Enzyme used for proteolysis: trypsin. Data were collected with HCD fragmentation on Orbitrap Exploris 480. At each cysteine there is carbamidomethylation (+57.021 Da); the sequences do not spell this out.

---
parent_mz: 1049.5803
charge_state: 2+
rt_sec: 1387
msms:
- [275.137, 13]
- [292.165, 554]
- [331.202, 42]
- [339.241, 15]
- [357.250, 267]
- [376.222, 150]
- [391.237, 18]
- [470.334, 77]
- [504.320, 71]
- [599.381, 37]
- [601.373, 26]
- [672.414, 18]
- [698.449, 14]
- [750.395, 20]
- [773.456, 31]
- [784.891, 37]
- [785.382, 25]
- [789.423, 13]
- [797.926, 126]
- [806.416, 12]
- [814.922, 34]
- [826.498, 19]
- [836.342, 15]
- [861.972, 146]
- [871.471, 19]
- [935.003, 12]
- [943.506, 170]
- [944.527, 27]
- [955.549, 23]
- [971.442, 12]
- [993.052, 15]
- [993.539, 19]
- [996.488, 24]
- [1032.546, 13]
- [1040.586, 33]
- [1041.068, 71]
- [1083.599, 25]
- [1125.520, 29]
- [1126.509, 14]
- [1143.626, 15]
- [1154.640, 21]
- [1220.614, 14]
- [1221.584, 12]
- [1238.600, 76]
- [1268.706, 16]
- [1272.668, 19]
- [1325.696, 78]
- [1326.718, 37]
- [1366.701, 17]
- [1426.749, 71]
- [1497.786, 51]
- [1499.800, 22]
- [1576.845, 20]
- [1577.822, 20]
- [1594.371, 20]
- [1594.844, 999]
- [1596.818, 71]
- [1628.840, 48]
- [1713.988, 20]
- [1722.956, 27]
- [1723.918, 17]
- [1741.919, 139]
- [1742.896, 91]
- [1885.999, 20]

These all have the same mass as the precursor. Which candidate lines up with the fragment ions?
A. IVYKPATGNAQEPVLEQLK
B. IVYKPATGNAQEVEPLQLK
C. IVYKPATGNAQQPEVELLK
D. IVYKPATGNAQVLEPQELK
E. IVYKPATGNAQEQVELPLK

Choice E (IVYKPATGNAQEQVELPLK). Count of matched b and y ions: 23 for A, 23 for B, 22 for C, 21 for D and 33 for E.

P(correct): 99%
Explained peaks:
  357.25 y3
  470.33 y4
  599.38 y5
  698.45 y6
  826.50 y7
  955.55 y8
  1083.60 y9
  1154.64 y10
  1268.71 y11
  1325.70 y12
  1426.75 y13
  1497.79 y14
  1594.84 y15
  797.93 y15 2+
  1722.96 y16
  861.97 y16 2+
  1886.00 y17
  943.51 y17 2+
  993.05 y18 2+
  376.22 b3
  504.32 b4
  601.37 b5
  672.41 b6
  773.46 b7
  944.53 b9
  1143.63 b11
  1272.67 b12
  1499.80 b14
  750.40 b14 2+
  1628.84 b15
  814.92 b15 2+
  1741.92 b16
  871.47 b16 2+
  339.24 y3-H2O
  1576.85 y15-H2O
  1577.82 y15-NH3
  789.42 y15-NH3 2+
  935.00 y17-NH3 2+
  806.42 b15-NH3 2+
  1723.92 b16-H2O
  1040.59 parent-H2O 2+
  1041.07 parent-NH3 2+
  292.17 YK internal
  391.24 VYK internal